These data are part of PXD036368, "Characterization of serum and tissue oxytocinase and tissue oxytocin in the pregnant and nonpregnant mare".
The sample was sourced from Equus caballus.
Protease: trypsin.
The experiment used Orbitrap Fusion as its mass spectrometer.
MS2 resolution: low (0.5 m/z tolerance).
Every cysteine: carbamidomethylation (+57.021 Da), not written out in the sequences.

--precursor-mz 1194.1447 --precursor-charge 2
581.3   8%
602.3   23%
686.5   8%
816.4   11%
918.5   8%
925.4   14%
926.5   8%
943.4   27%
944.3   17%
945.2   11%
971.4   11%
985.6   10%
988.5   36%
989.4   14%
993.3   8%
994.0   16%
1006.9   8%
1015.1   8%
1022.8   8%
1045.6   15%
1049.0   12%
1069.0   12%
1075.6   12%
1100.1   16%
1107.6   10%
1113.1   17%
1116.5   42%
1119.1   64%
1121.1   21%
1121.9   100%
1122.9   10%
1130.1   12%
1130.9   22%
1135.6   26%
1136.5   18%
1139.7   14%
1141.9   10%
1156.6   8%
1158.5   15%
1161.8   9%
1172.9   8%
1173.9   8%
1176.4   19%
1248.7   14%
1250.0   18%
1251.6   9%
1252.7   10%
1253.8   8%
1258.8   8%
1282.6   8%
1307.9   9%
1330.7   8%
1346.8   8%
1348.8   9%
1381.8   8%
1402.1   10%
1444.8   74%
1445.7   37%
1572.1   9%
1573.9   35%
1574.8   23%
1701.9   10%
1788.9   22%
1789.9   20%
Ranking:
#1 EITGVVSQEPVLFATTIAENIR (99%)
PTMs: none
Formula: C106H175N27O35
Calculated monoisotopic mass: 2386.2744 Da
Error: +0.2 ppm
Backbone bonds with an ion: 11 of 21
From protein: ATP binding cassette subfamily B member 1 (ABCB1, A0A3Q2KSZ8)
Species: Equus caballus
Precursor neutral mass: 2386.275 Da
Order taken from the database: E1-T3, P10-V11, A14-T15, T16-I17, A18-R22
Peak assignments:
602.3  y5
816.4  y7
988.5  y9
1135.6  y10
1248.7  y11
1444.8  y13
1573.9  y14
1701.9  y15
1788.9  y16
994.0  y18(2+)
1022.8  y19(2+)
686.5  b7
943.4  b9
1139.7  b11
1252.7  b12
1330.7  y12-NH3
581.3  b6-H2O
925.4  b9-H2O
1381.8  b13-H2O
944.3  b9+i
989.4  y9+i
1136.5  y10+i
1253.8  b12+i
1445.7  y13+i
1574.8  y14+i
1789.9  y16+i